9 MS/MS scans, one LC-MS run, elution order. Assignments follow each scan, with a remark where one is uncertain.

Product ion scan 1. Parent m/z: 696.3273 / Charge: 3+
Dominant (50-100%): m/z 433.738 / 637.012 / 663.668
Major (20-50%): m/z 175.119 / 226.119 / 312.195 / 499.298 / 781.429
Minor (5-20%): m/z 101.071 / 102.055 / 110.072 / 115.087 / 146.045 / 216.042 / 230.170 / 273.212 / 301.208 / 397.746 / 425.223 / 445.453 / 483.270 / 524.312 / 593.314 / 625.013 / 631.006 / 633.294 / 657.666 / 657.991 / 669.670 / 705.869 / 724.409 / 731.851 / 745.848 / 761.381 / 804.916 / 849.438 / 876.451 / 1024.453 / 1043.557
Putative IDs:
1) [TMT6plex]-APS[Phospho]RQDVY[Phospho]GPQPQVR, 99%
Interpreted peaks: imm. Q = 101.07, y1 = 175.12, imm. Y(ph) = 216.04, int(PQ) = 226.12, whole tag = 230.17, a1 = 273.21, b1 = 301.21, b4-H3PO4 2+ = 312.20, b6-H3PO4 2+ = 433.74, b7-H3PO4 2+ = 483.27, y4 = 499.30, b9-H3PO4 2+ = 633.29, prec-H3PO4 3+ = 663.67, y6 = 724.41, b11-H3PO4 2+ = 745.85, y7 = 781.43, y8 = 1024.45

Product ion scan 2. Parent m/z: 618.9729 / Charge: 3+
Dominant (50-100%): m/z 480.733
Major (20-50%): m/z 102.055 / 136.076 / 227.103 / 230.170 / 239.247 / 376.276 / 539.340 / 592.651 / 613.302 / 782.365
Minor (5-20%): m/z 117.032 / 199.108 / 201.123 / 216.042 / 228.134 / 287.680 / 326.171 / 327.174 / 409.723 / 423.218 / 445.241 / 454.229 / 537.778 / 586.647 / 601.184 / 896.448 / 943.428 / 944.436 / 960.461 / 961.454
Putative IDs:
1) [TMT6plex]-RSENEDIY[Phospho]YK[TMT6plex], 95%
Interpreted peaks: imm. E = 102.06, imm. Y = 136.08, imm. Y(ph) = 216.04, whole tag = 230.17, y1 = 376.28, b5 2+ = 423.22, b6 2+ = 480.73, y2 = 539.34, prec-NH3 3+ = 613.30, y3 = 782.37, b6-NH3 = 943.43, b6 = 960.46

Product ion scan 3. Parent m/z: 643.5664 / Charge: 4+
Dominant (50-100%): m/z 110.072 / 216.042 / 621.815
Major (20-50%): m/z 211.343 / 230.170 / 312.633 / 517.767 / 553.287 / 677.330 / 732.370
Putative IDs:
1) [TMT6plex]-EQSGTIY[Phospho]LQHADEEREK[TMT6plex], 90%
Interpreted peaks: imm. H = 110.07, imm. Y(ph) = 216.04, whole tag = 230.17, y6 2+ = 517.77, y7 2+ = 553.29, y8 2+ = 621.82, y9-NH3 2+ = 677.33, b5 = 732.37

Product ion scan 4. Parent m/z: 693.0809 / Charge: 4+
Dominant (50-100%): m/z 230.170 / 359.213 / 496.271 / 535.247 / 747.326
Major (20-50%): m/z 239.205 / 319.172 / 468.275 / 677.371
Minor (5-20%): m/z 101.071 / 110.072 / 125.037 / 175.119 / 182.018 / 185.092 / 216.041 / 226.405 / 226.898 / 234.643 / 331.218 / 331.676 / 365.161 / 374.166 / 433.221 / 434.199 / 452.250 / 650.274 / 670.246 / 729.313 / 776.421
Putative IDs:
1) [TMT6plex]-EHPSQGMK[TMT6plex]PTY[Phospho]LDPDTDSGR, 90%
2) [TMT6plex]-EHPSQGMK[TMT6plex]PT[Phospho]YLDPDTDSGR, 10%
Interpreted peaks, taking the likeliest candidate: imm. Q = 101.07, imm. H = 110.07, y1 = 175.12, int(PS) = 185.09, imm. Y(ph) = 216.04, whole tag = 230.17, y3 = 319.17, a1 = 331.22, b4-H2O 2+ = 331.68, b1 = 359.21, y7-H2O 2+ = 365.16, y7 2+ = 374.17, b6 2+ = 433.22, y4 = 434.20, a2 = 468.28, b2 = 496.27, y5 = 535.25, y6 = 650.27, int(PTY[Phospho]LD) = 670.25, b8 2+ = 677.37, y7-H2O = 729.31, y7 = 747.33, b10 2+ = 776.42

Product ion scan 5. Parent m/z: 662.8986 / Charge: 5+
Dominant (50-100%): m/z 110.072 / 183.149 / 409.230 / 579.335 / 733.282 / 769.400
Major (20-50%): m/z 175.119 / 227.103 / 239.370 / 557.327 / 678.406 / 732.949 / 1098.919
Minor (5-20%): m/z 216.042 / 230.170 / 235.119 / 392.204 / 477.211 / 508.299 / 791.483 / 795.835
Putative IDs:
1) [TMT6plex]-VNNPDHSTY[Phospho]HDFDDDDPEPLVAVPHR, 65%
2) [TMT6plex]-VNNPDHS[Phospho]TYHDFDDDDPEPLVAVPHR, 15%
3) [TMT6plex]-VNNPDHST[Phospho]YHDFDDDDPEPLVAVPHR, 10%
Interpreted peaks, taking the likeliest candidate: imm. H = 110.07, y1 = 175.12, imm. Y(ph) = 216.04, int(PE) = 227.10, whole tag = 230.17, int(PH) = 235.12, y3-NH3 = 392.20, y3 = 409.23, y4 = 508.30, b3 = 557.33, y5 = 579.34, y6 = 678.41, b16 3+ = 732.95, b16 3+ iso1 = 733.28, b5 = 769.40, y7 = 791.48, b16 2+ = 1098.92

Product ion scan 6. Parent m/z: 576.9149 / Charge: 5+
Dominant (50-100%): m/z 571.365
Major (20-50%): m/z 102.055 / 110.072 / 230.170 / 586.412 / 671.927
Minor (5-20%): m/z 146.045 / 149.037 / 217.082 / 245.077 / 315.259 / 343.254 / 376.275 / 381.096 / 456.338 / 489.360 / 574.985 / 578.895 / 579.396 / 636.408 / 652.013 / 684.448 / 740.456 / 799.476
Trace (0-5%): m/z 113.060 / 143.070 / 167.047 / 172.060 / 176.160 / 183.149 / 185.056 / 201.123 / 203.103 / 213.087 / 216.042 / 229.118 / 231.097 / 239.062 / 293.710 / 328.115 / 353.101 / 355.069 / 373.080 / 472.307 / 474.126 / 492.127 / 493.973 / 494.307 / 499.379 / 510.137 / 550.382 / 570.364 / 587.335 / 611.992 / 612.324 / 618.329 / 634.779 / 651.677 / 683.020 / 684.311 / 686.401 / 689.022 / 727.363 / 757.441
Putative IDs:
1) [TMT6plex]-LLDIDETEY[Phospho]HADGGK[TMT6plex]VPIK[TMT6plex], 60%
2) [TMT6plex]-LLDIDET[Phospho]EYHADGGK[TMT6plex]VPIK[TMT6plex], 35%
Interpreted peaks, taking the likeliest candidate: imm. E = 102.06, imm. H = 110.07, int(LD-CO) = 201.12, int(ET-CO) = 203.10, int(ET-H2O) = 213.09, imm. Y(ph) = 216.04, int(DE-CO) = 217.08, int(LD) = 229.12, whole tag = 230.17, int(ET) = 231.10, int(DE) = 245.08, y3 2+ = 293.71, a1 = 315.26, b1 = 343.25, int(Y[Phospho]H-CO) = 353.10, int(EY[Phospho]-H2O) = 355.07, int(EY[Phospho]) = 373.08, y1 = 376.28, int(Y[Phospho]H) = 381.10, b2 = 456.34, int(GGK[TMT6plex]) = 472.31, int(TEY[Phospho]) = 474.13, y2 = 489.36, int(EY[Phospho]H-H2O) = 492.13, y10 3+ = 493.97, y10 3+ iso1 = 494.31, int(EY[Phospho]H) = 510.14, y6 2+ = 550.38, b3 = 571.37, y11 3+ = 574.99, y7 2+ = 578.90, y7 2+ iso1 = 579.40, y3 = 586.41, int(DGGK[TMT6plex]) = 587.34, y8 2+ = 636.41, y13 3+ = 651.68, y13 3+ iso1 = 652.01, y9 2+ = 671.93, b4 = 684.45, y10 2+ = 740.46, b5 = 799.48

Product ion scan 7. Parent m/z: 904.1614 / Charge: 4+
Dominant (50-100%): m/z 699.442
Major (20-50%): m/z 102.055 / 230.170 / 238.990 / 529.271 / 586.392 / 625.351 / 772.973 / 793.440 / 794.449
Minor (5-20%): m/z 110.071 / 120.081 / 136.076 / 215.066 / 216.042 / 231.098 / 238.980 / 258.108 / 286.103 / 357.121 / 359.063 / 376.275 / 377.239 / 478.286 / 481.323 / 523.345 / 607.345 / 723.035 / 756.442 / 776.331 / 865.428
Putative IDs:
1) [TMT6plex]-FTFPALEEDVIYDDVPC[Carbamidomethyl]ES[Phospho]PDAHQPGAER, 30%
2) [TMT6plex]-FTFPALEEDVIY[Phospho]DDVPC[Carbamidomethyl]ESPDAHQPGAER, 30%
Interpreted peaks, taking the likeliest candidate: imm. E = 102.06, imm. H = 110.07, imm. F = 120.08, imm. Y = 136.08, whole tag = 230.17, int(GAE) = 258.11, b1 = 377.24, b2 = 478.29, y5 = 529.27, b3-H2O = 607.35, b3 = 625.35, b5 = 793.44, y8 = 865.43

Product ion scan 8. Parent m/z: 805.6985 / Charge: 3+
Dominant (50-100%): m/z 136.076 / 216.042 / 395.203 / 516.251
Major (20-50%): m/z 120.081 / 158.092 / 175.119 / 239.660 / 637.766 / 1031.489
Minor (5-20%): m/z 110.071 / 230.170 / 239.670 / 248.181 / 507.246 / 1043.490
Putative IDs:
1) [TMT6plex]-RGEENTDY[Phospho]VNASFIDGYR, 55%
Interpreted peaks: imm. F = 120.08, imm. Y = 136.08, y1-NH3 = 158.09, y1 = 175.12, imm. Y(ph) = 216.04, whole tag = 230.17, y3 = 395.20, b7-H2O 2+ = 507.25, b7 2+ = 516.25, b8 2+ = 637.77, b7 = 1031.49

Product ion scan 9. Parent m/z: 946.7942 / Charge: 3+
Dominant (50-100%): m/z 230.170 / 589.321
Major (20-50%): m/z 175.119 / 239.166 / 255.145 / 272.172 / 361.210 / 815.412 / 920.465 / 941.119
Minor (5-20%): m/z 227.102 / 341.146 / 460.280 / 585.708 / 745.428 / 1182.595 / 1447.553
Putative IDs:
1) [TMT6plex]-MVEPENAVTITPLRPEDDYS[Phospho]PR, 70%
2) [TMT6plex]-MVEPENAVTIT[Phospho]PLRPEDDYSPR, 10%
Interpreted peaks, taking the likeliest candidate: y1 = 175.12, int(EP) = 227.10, whole tag = 230.17, y2-NH3 = 255.15, y2 = 272.17, int(PEN) = 341.15, b1 = 361.21, b2 = 460.28, b3 = 589.32, b5 = 815.41, prec-NH3 3+ = 941.12, b9-H2O = 1182.60

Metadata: Taxon: Homo sapiens. Tryptic digestion, phosphotyrosine immunoprecipitation followed by IMAC enrichment; label-free LC-MS/MS on a Q Exactive. Recorded for this sample: material: epithelial cells; health: HER2-positive breast cancer; extract: phosphotyrosine immunoprecipitation and IMAC phosphopeptide enrichment. The digesting enzyme was trypsin. Acquisition: HCD on Q Exactive.